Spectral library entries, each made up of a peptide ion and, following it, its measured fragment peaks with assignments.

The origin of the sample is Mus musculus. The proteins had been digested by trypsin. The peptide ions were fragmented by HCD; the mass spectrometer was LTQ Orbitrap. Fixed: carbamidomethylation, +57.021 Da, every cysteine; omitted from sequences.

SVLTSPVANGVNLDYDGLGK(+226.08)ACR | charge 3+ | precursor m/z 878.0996
110.071[2]
112.050[2]
114.092[2]
116.070[3]
119.049[4]
120.081[16]
122.123[2]
126.290[3]
129.102[14] "internal GV-CO"
130.086[3]
136.070[4]
136.076[100] "imm. Y"
147.112[3]
152.057[11]
155.082[3]
155.615[3]
157.097[3] "internal GV"
159.032[3]
159.092[3]
159.113[50] "a2"
169.134[19] "internal PV-CO"
171.076[7]
172.071[3] "internal NG"
175.119[30] "y1"
178.281[46]
185.093[3] "internal SP"
186.087[3] "internal AN"
187.108[51] "b2"
193.097[4]
197.128[23] "internal PV"
199.180[7]
200.139[12] "internal NL-CO"
212.103[4]
215.139[4] "internal LT"
216.098[5]
226.118[4]
227.084[4]
227.175[5]
228.134[7] "internal NL"
229.118[6] "internal LD"
233.092[3]
239.369[3]
240.098[3]
243.109[6] "internal ANG"
244.552[3]
251.102[5] "internal DY-CO"
261.123[4]
268.165[13] "internal PVA"
271.139[5] "internal NGV"
279.098[6] "internal DY"
284.161[15] "internal SPV"
297.156[4]
299.136[4]
300.192[13] "b3"
310.158[59]
335.150[18] "y2"
339.167[6]
343.161[7] "internal NLD"
357.178[3]
380.683[4] "y4++"
382.208[6] "internal PVAN"
383.228[6] "b4-H2O"
401.239[12] "b4"
406.187[34] "y3"
422.202[4]
439.230[6] "internal PVANG"
452.253[5]
470.262[6] "b5-H2O"
473.178[4]
483.237[7] "internal GK(+226.08)A"
493.278[4]
514.252[5]
538.300[4] "internal PVANGV"
562.780[15]
570.251[5]
683.338[4]
760.359[11] "y4"
800.361[6] "y5-NH3"
817.380[91] "y5"
880.452[4]
930.460[16] "y6"
971.919[5]
987.484[70] "y7"
1102.519[29] "y8"
1124.554[12]
1265.574[49] "y9"
1322.650[14]
1362.588[5] "y10-H2O"
1380.603[31] "y10"
1384.625[4]
1493.686[5] "y11"
1607.723[23] "y12"
ID confidence: 90%

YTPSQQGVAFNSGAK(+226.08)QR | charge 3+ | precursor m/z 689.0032
110.071[5]
120.081[77] "imm. F"
129.066[4] "internal GA"
129.102[16] "internal GV-CO"
136.076[57] "imm. Y"
157.097[9] "internal GV"
175.119[33] "y1"
178.279[9]
185.092[8] "internal PS"
191.118[17] "internal AF-CO"
192.102[62]
198.087[4] "internal SQ-H2O"
202.083[9] "internal NS"
202.118[4]
216.098[5] "internal SQ"
217.097[5]
219.113[11] "internal AF"
227.084[12]
228.135[6] "internal GVA"
237.123[59] "a2"
240.098[6]
257.124[6] "internal QQ"
262.119[14] "internal FN"
265.118[27] "b2"
268.129[4]
285.154[10] "internal QGV"
286.150[6] "y2-NH3"
295.140[22] "internal PSQ-H2O"
297.119[5]
303.177[46] "y2"
310.158[62]
313.150[25] "internal PSQ"
314.149[4]
329.179[13] "y3++"
330.177[12]
333.156[5] "internal AFN"
339.166[6]
344.157[5] "b3-H2O"
349.150[4] "internal FNS"
361.151[5]
364.697[7] "y4++"
368.192[6]
383.170[4]
393.209[7] "y5++"
396.187[9]
413.214[5] "internal QQGV"
423.198[4]
424.183[4]
427.717[6] "y6-H2O++"
436.723[7] "y6++"
441.209[24] "internal PSQQ"
467.226[6]
480.220[8]
481.203[5]
483.239[11] "internal K(+226.08)Q"
485.237[4] "y7-NH3++"
498.230[19] "internal PSQQG"
552.276[5]
559.251[4] "b5-H2O"
569.305[15]
570.270[4] "internal SGAK(+226.08)"
579.289[5]
580.274[6]
597.298[25] "internal PSQQGV"
640.325[12] "y3-NH3"
650.326[6]
651.310[9]
657.350[69] "y3"
668.335[22]
705.389[6]
711.355[5] "y4-NH3"
728.387[37] "y4"
744.327[8] "b7-H2O"
762.342[9] "b7"
768.386[6] "y5-NH3"
769.384[7]
785.408[100] "y5"
815.399[4]
833.490[4]
843.400[5] "b8-H2O"
854.427[5] "y6-H2O"
855.420[7] "y6-NH3"
861.400[6]
872.440[99] "y6"
914.434[6] "b9-H2O"
932.446[5] "b9"
946.573[5]
952.430[5]
968.474[11] "y7-H2O"
969.457[32] "y7-NH3"
986.482[75] "y7"
997.453[5]
1116.527[17] "y8-NH3"
1133.552[32] "y8"
1187.567[19] "y9-NH3"
1204.589[39] "y9"
1303.652[5] "y10"
1343.652[4] "y11-NH3"
1360.672[11] "y11"
1488.737[5] "y12"
ID confidence: 90%

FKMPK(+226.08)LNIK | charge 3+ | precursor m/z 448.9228
110.071[10]
112.050[2]
115.050[6]
120.081[88] "imm. F"
127.050[5]
129.102[100] "y1-H2O"
130.086[21] "y1-NH3"
136.063[2]
136.076[67]
147.113[34] "y1"
148.076[2]
152.057[3]
167.118[2]
169.052[2]
172.072[20]
175.119[5]
177.102[3]
178.276[24]
178.286[12]
183.113[2]
189.098[2]
193.097[10]
193.107[3]
199.108[3]
200.139[7]
205.097[6]
207.112[2]
221.092[11]
221.103[6]
225.105[3]
227.085[14]
228.134[10]
229.093[9]
231.149[3]
233.092[19]
233.165[2]
241.093[14]
245.094[2]
246.126[2]
250.119[6]
258.120[5]
259.112[2]
260.197[16] "y2"
273.087[7]
276.171[18] "b2"
278.113[16]
286.115[24]
287.098[3]
288.138[13]
290.113[16]
302.113[3]
307.140[5]
310.158[65]
310.178[3]
314.115[2]
317.124[3]
318.109[5]
330.108[7]
335.099[2]
335.134[12]
347.135[17]
357.214[3] "y3-NH3"
359.134[10]
361.025[18]
363.023[27]
374.144[2]
374.240[14] "y3"
376.161[3]
383.174[7]
385.189[3]
386.146[2]
387.130[6]
389.200[3] "b3-H2O"
392.157[10]
403.172[7]
404.155[25]
407.211[22] "b3"
414.141[3]
421.184[19]
421.237[12]
424.237[8]
431.167[17]
432.152[6]
440.269[2]
452.232[14]
469.778[28] "y6++"
487.325[17] "y4"
521.292[2]
565.266[2]
565.313[10] "internal PK(+226.08)L"
582.306[3] "internal K(+226.08)LN"
583.272[12] "internal MPK(+226.08)"
599.344[3] "y8++"
679.359[27] "internal PK(+226.08)LN"
764.447[2]
792.443[9] "internal PK(+226.08)LNI"
810.401[2]
841.494[9] "y5"
921.527[2] "y6-NH3"
938.550[24] "y6"
ID confidence: 90%

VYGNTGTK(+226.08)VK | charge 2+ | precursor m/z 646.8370
110.071[20]
111.044[2]
112.051[35]
112.087[2]
115.087[3]
120.081[19]
127.087[3]
129.066[2]
129.102[30] "y1-H2O"
130.050[2]
130.065[2]
130.086[11] "y1-NH3"
136.062[2]
136.076[100] "imm. Y"
147.113[16] "y1"
152.016[2]
152.057[22]
153.844[2]
155.081[2]
158.092[2]
159.092[12]
172.071[2] "internal GN"
175.119[30]
178.277[23]
178.286[7]
185.092[4]
193.097[3] "internal YG-CO"
199.108[2]
201.124[3]
212.102[3]
213.086[3]
215.139[2]
216.098[2] "internal NT"
221.092[9] "internal YG"
226.082[4]
226.154[2]
227.066[2]
227.085[8]
229.118[3]
231.096[3]
233.096[2]
235.119[3]
235.144[81] "a2"
240.134[3]
243.078[2]
244.092[3]
246.181[2] "y2"
262.823[2]
263.139[20] "b2"
264.108[3]
270.145[2]
273.119[4] "internal GNT"
281.552[2]
310.158[55]
320.160[11] "b3"
335.134[4] "internal YGN"
362.558[2]
419.121[3]
439.936[2]
478.255[3] "y7-H2O++"
486.274[7]
495.239[3] "internal GTK(+226.08)-H2O"
498.253[3]
513.248[4] "internal GTK(+226.08)"
516.315[10]
518.277[3]
541.451[2]
555.760[2]
570.299[3]
588.633[2]
588.792[5] "y9-NH3++"
597.302[3] "y9++"
600.357[15] "y3"
605.629[2]
612.312[3]
616.698[2]
629.309[4]
664.989[2]
683.337[2]
687.594[2]
688.350[2]
701.400[9] "y4"
703.557[2]
713.368[3]
740.409[3] "y5-H2O"
753.252[5]
757.772[3]
758.175[4]
758.421[39] "y5"
767.352[8]
775.389[3]
801.407[3]
846.475[4]
859.473[22] "y6"
956.491[4] "y7-NH3"
973.511[12] "y7"
1012.525[11] "y8-H2O"
1013.507[13] "y8-NH3"
1030.534[73] "y8"
1193.600[11] "y9"
ID confidence: 90%

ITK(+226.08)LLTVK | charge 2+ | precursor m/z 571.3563
110.071[8]
112.051[6]
115.050[5]
115.087[6]
120.081[18]
127.050[7]
129.066[7]
129.102[21] "y1-H2O"
130.086[17] "y1-NH3"
136.062[8]
136.076[89]
142.123[6]
143.118[14]
147.113[34] "y1"
152.057[9]
155.082[6]
156.113[100]
157.097[6]
169.061[5]
171.113[15]
172.072[7]
173.128[5]
175.119[10]
177.102[5]
178.276[22]
178.286[9]
186.087[9]
187.144[18] "a2"
193.097[16]
196.108[7]
198.087[6]
203.139[5]
205.097[5]
214.118[16]
215.138[14] "b2"
221.092[6]
221.128[45]
226.082[7]
226.118[10]
229.093[15]
240.098[12]
241.093[7]
245.077[5]
246.181[12] "y2"
249.124[6]
260.161[12]
278.114[8]
283.141[7]
286.115[13]
290.113[5]
299.208[43]
307.140[6]
309.192[8]
310.158[66]
325.125[7]
327.203[39]
335.136[5]
337.187[6]
343.136[10]
347.228[27] "y3"
352.198[19]
382.147[6]
383.173[6]
392.156[8]
398.239[7] "b5++"
400.159[7]
416.250[21]
426.236[9]
437.287[8]
456.227[12]
457.180[5]
460.313[19] "y4"
464.289[7] "y6++"
465.281[9]
466.210[9]
466.242[7]
468.263[5]
482.308[11]
500.258[5]
500.317[10]
514.813[18] "y7++"
537.278[18]
544.254[6]
551.302[16] "b3-H2O"
553.211[9]
553.344[9]
554.329[33]
555.219[7]
569.311[26] "b3"
573.396[25] "y5"
581.347[7] "internal K(+226.08)LL"
650.362[15]
664.387[9] "b4-H2O"
682.396[16] "b4"
765.433[7]
779.403[11]
878.514[6] "b6-H2O"
894.430[42]
927.569[35] "y6"
1028.616[41] "y7"
ID confidence: 90%